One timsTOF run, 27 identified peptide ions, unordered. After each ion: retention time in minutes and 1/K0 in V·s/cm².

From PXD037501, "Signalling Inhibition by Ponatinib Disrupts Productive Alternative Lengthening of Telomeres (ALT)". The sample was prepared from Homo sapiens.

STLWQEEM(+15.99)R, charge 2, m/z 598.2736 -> 1/K0 0.840, RT 27.4 min
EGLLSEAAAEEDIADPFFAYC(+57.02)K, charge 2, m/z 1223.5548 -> 1/K0 1.233, RT 83.8 min
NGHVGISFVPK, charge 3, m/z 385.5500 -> 1/K0 0.720, RT 28.9 min
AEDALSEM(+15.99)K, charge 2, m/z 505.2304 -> 1/K0 0.781, RT 12.1 min
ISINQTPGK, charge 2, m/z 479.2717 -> 1/K0 0.766, RT 18.6 min
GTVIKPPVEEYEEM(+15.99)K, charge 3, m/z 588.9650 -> 1/K0 0.760, RT 33.4 min
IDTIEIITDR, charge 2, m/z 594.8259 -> 1/K0 0.867, RT 55.4 min
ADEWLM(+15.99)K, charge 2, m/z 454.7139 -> 1/K0 0.737, RT 23.5 min
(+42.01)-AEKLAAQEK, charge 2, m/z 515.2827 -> 1/K0 0.803, RT 15.4 min
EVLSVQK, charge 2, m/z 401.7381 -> 1/K0 0.718, RT 16.0 min
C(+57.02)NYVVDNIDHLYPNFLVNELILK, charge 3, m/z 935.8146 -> 1/K0 0.933, RT 87.0 min
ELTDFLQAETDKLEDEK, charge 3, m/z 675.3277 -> 1/K0 0.828, RT 74.2 min
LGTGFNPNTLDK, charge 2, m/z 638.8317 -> 1/K0 0.884, RT 38.5 min
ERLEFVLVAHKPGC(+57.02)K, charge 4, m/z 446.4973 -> 1/K0 0.701, RT 31.2 min
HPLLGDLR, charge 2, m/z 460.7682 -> 1/K0 0.787, RT 26.0 min
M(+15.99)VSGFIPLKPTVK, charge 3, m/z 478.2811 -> 1/K0 0.786, RT 44.5 min
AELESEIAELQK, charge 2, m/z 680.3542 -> 1/K0 0.927, RT 50.9 min
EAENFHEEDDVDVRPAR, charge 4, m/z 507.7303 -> 1/K0 0.788, RT 23.9 min
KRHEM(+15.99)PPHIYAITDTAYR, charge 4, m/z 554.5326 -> 1/K0 0.774, RT 38.2 min
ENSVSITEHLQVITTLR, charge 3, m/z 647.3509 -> 1/K0 0.833, RT 66.2 min
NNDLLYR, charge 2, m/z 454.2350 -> 1/K0 0.764, RT 23.3 min
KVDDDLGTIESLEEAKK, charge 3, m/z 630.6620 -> 1/K0 0.879, RT 43.6 min
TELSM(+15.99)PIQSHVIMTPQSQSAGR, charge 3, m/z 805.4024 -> 1/K0 0.893, RT 41.2 min
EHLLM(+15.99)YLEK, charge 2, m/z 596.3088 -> 1/K0 0.881, RT 37.9 min
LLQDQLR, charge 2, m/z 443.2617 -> 1/K0 0.759, RT 24.9 min
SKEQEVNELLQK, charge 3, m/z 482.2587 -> 1/K0 0.727, RT 25.9 min
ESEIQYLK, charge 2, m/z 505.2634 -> 1/K0 0.825, RT 28.0 min